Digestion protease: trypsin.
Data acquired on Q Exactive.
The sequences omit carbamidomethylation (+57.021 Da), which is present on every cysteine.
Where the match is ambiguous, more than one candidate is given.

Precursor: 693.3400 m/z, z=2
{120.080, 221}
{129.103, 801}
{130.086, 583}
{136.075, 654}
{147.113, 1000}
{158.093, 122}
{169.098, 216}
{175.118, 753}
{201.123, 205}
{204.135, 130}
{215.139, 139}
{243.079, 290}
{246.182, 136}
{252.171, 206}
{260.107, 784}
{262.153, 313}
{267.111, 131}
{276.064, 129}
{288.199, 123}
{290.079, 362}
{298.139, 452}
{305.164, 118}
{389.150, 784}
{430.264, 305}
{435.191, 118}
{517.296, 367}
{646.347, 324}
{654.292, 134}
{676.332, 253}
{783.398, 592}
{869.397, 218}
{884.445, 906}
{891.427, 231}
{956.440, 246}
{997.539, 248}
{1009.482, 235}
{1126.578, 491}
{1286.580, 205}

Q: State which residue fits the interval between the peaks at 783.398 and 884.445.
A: The gap is 101.047, which matches threonine (T), residue mass 101.048.

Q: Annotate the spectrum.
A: [(147.113, "y1 +K"), (246.182, "y2 +V"), (430.264, "y4 +PS"), (517.296, "y5 +S"), (646.347, "y6 +E"), (783.398, "y7 +H"), (884.445, "y8 +T"), (997.539, "y9 +I"), (1126.578, "y10 +E"), (1286.580, "y11 +C"), (260.107, "b2 +VC"), (389.150, "b3 +E"), (869.397, "b7"), (435.191, "b7^2+"), (129.103, "y1-H2O"), (130.086, "y1-NH3"), (215.139, "int IT"), (267.111, "int HE"), (290.079, "int CE")]

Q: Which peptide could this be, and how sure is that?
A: VCEITHESPSVK
Assignment confidence: 99%

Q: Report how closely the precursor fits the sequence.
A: Error -0.2 ppm vs. calculated m/z 693.3401.

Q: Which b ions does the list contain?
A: b2, b3 and b7.